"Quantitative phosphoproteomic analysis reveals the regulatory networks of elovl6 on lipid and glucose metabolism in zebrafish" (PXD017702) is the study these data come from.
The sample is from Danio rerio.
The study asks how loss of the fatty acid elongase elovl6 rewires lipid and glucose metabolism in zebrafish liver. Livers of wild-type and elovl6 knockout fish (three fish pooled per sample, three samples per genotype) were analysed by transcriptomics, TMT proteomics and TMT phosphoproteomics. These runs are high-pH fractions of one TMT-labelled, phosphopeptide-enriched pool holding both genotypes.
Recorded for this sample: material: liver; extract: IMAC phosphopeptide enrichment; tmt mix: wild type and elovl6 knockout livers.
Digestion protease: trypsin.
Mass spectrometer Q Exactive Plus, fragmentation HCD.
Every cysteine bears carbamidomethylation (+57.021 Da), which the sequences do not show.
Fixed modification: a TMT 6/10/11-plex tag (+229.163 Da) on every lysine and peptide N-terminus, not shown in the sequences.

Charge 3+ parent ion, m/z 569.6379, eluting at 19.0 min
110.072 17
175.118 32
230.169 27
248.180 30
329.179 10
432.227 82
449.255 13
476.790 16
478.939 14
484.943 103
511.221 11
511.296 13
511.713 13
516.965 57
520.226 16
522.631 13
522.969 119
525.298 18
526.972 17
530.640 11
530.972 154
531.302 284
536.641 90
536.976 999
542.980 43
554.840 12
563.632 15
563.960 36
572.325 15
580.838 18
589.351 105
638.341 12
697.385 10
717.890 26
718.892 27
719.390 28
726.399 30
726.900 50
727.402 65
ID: SDS(ph)RYGSLKR
Match confidence: 90%
Modifications: phosphorylation on S3
Molecular formula: C64[13C]8H122N19[15N]2O24P
Theoretical neutral mass: 1705.8918 Da
Bond coverage: 4 of 9
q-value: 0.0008
Protein: Uncharacterized protein si:ch1073-456m8.1 (si:ch1073-456m8.1, A0A8M3AX92)
Observed mass: 1705.892 Da
Order not shown by the fragments: S1-D2, Y5-K9
Marked peaks: 175.118 = y1, 476.790 = y6^2, 554.840 = y7^2, 638.341 = y8^2, 432.227 = b2, 589.351 = y8-H3PO4^2, 329.179 = b4-H3PO4^2, 536.976 = precursor-H3PO4^3, 563.632 = precursor-H2O^3, 563.960 = precursor-NH3^3, 230.169 = cleaved tag